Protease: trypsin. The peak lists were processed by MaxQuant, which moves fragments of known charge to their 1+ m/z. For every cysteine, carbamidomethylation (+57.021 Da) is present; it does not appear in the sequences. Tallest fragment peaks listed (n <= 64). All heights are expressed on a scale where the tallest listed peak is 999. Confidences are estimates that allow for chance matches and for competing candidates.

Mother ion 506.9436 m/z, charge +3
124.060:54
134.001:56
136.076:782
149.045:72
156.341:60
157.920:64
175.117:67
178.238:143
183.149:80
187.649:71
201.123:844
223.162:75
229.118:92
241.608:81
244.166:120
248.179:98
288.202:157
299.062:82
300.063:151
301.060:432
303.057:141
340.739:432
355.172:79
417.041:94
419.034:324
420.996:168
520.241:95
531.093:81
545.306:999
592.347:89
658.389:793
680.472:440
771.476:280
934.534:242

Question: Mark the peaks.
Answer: y1 +R (175.117) | y2 +L (288.202) | y4 +QE (545.306) | y5 +I (658.389) | y6 +L (771.476) | y7 +Y (934.534) | b2 +DI (229.118) | a2 (201.123) | immonium Y (136.076)

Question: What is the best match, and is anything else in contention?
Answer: DIAGLDYLIQELR - 99%